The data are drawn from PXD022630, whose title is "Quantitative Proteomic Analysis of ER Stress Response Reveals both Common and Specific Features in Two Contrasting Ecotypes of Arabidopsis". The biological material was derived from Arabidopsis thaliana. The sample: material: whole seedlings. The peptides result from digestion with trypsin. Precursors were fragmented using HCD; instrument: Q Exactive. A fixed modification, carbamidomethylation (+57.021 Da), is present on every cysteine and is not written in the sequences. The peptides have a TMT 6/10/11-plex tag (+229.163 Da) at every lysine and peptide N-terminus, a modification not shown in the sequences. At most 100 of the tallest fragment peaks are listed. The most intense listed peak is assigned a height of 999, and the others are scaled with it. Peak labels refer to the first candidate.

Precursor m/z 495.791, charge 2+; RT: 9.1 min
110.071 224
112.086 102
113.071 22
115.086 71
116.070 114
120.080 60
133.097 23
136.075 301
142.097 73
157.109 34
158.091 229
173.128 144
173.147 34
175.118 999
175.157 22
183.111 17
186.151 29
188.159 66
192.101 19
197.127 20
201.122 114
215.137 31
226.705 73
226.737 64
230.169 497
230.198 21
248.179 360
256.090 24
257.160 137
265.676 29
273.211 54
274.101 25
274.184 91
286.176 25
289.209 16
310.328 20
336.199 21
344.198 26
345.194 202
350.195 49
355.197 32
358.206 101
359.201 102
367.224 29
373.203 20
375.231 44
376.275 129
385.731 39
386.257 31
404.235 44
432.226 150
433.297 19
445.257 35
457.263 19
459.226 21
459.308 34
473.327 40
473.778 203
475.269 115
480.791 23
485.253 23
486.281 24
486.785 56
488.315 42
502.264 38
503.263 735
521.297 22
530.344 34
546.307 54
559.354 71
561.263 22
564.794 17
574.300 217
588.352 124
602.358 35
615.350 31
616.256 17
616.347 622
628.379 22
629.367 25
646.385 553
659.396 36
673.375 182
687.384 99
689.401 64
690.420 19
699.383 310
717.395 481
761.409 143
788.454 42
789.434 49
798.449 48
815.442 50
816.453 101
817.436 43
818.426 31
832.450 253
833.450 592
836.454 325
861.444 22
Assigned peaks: R-NH3 immonium at 112.086, y1-H2O at 157.109, y1-NH3 at 158.091, TV-CO internal at 173.128, y1 at 175.118, TV-H2O internal at 183.111, IT-H2O internal at 197.127, TV internal at 201.122, IT internal at 215.137, whole tag at 230.169, y2-NH3 at 257.160, y2 at 274.184, AIT internal at 286.176, b1 at 345.194, y3-NH3 at 358.206, SAIT internal at 373.203, y3 at 375.231, a2 at 404.235, b2 at 432.226, a3 at 475.269, b3-H2O at 485.253, prec-H2O++ at 486.785, y4 at 488.315, b3 at 503.263, y5 at 559.354, a4 at 588.352, b4 at 616.347, y6-H2O at 628.379, y6 at 646.385, a5 at 689.401, b5-H2O at 699.383, b5 at 717.395, b6-H2O at 798.449, b6 at 816.453
Peptide call: DSAITVR 99%
Modifications: only the fixed ones
Molecular formula: C39[13C]4H76N11[15N]O14
Theoretical neutral mass: 989.5708 Da
Backbone bonds with an ion: 6 of 6
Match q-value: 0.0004
Observed mass: 989.567 Da
Order taken from the database: none